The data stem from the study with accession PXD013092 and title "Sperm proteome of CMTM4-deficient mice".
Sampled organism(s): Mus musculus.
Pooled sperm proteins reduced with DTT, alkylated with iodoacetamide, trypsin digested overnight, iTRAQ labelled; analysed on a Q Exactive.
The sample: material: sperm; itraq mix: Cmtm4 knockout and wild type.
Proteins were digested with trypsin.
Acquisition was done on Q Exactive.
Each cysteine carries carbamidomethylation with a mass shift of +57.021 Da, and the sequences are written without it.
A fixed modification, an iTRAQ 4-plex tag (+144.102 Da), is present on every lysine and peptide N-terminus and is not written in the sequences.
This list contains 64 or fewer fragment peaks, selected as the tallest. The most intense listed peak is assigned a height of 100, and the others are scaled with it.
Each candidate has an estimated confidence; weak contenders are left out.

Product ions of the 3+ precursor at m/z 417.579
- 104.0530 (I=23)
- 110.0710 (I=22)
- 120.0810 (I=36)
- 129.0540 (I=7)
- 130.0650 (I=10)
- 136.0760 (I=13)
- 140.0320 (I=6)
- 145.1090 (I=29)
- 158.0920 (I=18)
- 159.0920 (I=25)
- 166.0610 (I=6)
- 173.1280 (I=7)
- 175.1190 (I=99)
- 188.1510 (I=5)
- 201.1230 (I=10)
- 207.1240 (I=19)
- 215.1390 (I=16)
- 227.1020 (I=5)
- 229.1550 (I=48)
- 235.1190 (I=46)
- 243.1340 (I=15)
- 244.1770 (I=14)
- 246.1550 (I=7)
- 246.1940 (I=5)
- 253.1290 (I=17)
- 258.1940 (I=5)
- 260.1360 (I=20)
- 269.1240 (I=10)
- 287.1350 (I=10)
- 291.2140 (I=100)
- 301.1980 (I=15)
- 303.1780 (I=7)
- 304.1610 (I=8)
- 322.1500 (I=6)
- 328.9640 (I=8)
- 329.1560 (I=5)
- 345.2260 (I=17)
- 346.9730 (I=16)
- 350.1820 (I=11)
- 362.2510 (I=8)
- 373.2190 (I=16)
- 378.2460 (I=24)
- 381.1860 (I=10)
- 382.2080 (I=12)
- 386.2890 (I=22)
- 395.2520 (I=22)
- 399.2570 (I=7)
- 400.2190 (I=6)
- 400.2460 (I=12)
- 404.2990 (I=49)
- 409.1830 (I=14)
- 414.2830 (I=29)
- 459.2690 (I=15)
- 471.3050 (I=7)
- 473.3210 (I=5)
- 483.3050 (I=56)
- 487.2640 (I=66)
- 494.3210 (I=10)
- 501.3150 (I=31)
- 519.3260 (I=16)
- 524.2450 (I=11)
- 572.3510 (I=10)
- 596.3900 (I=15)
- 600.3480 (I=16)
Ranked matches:
1. VGISLLSSPHP 0.99
Modified residues: only the fixed ones | Monoisotopic mass: 1249.7152 Da | Explained intensity: 26% | Bond coverage: 7 of 10 | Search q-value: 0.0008 | Protein's organism: Mus musculus | Observed mass: 1249.715 Da
Identified fragments: 110.0710 immonium H; 145.1090 tag ion; 235.1190 y2-H2O; 244.1770 b1; 253.1290 y2; 301.1980 b2; 350.1820 y3; 386.2890 a3; 414.2830 b3; 473.3210 a4; 483.3050 b4-H2O; 501.3150 b4; 524.2450 y5; 596.3900 b5-H2O